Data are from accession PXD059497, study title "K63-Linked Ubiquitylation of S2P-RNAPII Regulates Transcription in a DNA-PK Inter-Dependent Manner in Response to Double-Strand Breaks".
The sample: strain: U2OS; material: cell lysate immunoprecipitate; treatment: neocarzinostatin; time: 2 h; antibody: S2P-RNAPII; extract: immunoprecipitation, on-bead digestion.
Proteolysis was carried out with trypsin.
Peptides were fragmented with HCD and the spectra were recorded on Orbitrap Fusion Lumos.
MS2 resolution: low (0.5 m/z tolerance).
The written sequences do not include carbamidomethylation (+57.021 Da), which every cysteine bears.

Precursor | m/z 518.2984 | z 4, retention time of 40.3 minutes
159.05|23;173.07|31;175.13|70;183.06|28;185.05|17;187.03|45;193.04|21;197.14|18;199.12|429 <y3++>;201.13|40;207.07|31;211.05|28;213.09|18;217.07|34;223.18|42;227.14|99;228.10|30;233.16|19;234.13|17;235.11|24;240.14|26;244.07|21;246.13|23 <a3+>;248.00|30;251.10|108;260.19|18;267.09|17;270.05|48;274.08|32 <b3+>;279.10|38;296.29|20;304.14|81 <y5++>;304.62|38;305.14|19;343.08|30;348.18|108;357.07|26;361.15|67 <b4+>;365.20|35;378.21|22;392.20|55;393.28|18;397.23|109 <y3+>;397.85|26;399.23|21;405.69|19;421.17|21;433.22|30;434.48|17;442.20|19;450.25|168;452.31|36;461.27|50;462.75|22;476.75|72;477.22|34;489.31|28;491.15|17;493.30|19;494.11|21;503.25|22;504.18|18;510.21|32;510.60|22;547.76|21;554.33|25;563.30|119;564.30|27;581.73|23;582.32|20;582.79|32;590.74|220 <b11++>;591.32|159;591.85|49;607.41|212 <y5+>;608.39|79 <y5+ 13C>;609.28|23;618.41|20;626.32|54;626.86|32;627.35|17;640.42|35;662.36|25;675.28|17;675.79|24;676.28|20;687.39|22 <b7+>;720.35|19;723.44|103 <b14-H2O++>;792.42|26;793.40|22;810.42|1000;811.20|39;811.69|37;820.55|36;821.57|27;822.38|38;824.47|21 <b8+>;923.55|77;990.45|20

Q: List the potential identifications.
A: SGESVKVHQLDVAIPLHLK (99%)